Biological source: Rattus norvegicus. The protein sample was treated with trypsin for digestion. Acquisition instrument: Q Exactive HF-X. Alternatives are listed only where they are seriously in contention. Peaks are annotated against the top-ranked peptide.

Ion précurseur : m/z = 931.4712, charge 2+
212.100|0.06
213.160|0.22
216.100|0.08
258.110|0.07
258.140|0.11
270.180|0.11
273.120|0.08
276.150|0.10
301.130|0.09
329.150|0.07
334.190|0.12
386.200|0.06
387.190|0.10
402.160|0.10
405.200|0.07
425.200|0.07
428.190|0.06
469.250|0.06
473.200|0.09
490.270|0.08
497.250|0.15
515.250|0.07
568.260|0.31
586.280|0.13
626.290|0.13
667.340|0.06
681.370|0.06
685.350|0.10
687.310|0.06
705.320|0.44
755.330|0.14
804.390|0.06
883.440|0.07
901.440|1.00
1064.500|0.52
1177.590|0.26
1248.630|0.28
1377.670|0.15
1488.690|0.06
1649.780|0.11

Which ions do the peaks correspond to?
213.16 = b2; 216.10 = internal SQ; 258.11 = internal QE; 270.18 = b3; 273.12 = internal GSQ; 301.13 = internal HY; 334.19 = internal PVH; 386.20 = internal LGSQ; 387.19 = y3-H2O; 402.16 = internal GSQE; 405.20 = y3; 497.25 = internal YPVH; 568.26 = y4; 626.29 = internal PVHYE; 667.34 = b7-H2O; 685.35 = b7; 687.31 = y5-H2O; 705.32 = y5; 804.39 = y6; 883.44 = y7-H2O; 901.44 = y7; 1064.50 = y8; 1177.59 = y9; 1248.63 = y10; 1377.67 = y11; 1488.69 = y12-NH3; 1649.78 = y14

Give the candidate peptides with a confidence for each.
VLGSQEALYPVHYEEK
Estimated confidence: secure, 99%
Alternatives: none in contention